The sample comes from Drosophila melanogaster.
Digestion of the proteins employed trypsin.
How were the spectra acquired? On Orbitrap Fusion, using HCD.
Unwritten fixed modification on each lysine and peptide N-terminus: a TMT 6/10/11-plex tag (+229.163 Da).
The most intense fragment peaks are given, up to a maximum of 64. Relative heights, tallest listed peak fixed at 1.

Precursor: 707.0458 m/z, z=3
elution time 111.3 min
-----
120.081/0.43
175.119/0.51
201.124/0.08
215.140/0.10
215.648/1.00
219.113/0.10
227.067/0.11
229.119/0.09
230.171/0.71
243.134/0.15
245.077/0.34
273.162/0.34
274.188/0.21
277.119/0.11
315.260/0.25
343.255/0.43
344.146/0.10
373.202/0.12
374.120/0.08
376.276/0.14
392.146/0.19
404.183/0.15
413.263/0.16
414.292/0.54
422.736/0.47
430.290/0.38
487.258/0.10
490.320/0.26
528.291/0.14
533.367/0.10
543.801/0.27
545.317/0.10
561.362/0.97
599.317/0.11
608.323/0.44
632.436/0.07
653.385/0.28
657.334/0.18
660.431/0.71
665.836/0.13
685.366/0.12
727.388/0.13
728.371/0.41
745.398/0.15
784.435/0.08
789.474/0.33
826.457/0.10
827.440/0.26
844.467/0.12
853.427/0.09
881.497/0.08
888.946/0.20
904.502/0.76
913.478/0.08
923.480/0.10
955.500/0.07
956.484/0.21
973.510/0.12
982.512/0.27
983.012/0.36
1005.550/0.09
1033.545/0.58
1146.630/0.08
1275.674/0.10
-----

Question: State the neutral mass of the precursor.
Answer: 2118.116 Da, from (m/z − 1.00728) × 3.

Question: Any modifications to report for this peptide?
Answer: Negative.

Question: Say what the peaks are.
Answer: 120.081 (F immonium); 175.119 (y1); 201.124 (int. VE-CO); 215.140 (int. EL-CO); 215.648 (y3(2+)); 219.113 (int. AF); 227.067 (int. ED-H2O); 229.119 (int. VE); 230.171 (tag ion); 243.134 (int. EL); 245.077 (int. ED); 273.162 (y4(2+)); 274.188 (y2); 315.260 (a1); 343.255 (b1); 344.146 (int. VED); 373.202 (y6(2+)); 374.120 (int. EDE); 413.263 (y3-NH3); 414.292 (b2); 422.736 (y7(2+)); 430.290 (y3); 487.258 (y8(2+)); 528.291 (y4-NH3); 533.367 (a3); 543.801 (y9(2+)); 545.317 (y4); 561.362 (b3); 599.317 (y10-H2O(2+)); 608.323 (y10(2+)); 632.436 (a4); 657.334 (y5-NH3); 660.431 (b4); 665.836 (y11(2+)); 727.388 (y6-H2O); 728.371 (y6-NH3); 745.398 (y6); 789.474 (b5); 826.457 (y7-H2O); 827.440 (y7-NH3); 844.467 (y7); 853.427 (y14(2+)); 888.946 (y15(2+)); 904.502 (b6); 923.480 (b14(2+)); 955.500 (y8-H2O); 956.484 (y8-NH3); 973.510 (y8); 1005.550 (a7); 1033.545 (b7); 1146.630 (b8); 1275.674 (b9)

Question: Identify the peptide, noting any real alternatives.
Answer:
- LAFVEDELEVAEDRVR | 99%

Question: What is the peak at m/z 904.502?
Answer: Peak at m/z 904.502, assigned b6: the first 6 residues (LAFVED), charge 1+.

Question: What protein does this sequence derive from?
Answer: Tropomyosin-2 (Tm2, P09491), residues 169 to 184.